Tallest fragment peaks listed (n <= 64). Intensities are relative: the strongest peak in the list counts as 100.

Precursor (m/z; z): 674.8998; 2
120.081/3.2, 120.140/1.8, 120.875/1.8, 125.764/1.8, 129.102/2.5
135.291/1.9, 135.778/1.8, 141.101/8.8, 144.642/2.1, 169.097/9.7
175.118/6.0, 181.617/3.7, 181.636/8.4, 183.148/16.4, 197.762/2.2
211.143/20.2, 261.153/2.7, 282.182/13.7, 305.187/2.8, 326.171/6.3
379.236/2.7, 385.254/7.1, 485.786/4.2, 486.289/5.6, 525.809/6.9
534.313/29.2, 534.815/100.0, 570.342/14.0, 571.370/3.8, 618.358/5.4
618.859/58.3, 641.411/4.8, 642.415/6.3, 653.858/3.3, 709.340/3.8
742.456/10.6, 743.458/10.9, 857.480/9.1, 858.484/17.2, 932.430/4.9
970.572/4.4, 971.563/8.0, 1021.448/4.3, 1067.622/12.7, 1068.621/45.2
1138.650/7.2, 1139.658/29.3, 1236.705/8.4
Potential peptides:
1) IPAPLDTAGKPLR - 0.99
Modifications: none
Chemical formula: C61H105N17O17
Calculated monoisotopic mass: 1347.7874 Da
Precursor mass error: -1.8 ppm
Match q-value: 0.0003
Protein: Translation factor GUF1 homolog, chloroplastic (At5g08650, Q9FNM5)
Residues: 261-273
Species: Arabidopsis thaliana
Order not fixed by the main ion series: A8-K10, P11-L12
Fragment matches: {"y1": 175.12, "a2": 183.15, "b2": 211.14, "b3": 282.18, "int PLD": 326.17, "b4": 379.24, "y3": 385.25, "y9(2+)": 485.79, "y10-NH3(2+)": 525.81, "y10(2+)": 534.31, "y12(2+)": 618.36, "y6": 641.41, "y7": 742.46, "y8": 857.48, "y9": 970.57, "y10": 1067.62, "y11": 1138.65}

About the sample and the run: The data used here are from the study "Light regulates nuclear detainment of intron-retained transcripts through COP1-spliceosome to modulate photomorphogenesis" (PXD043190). The sample analysed here came from Arabidopsis thaliana. Digestion was done with trypsin. Instrument used: Orbitrap Fusion. Fragmentation used: HCD.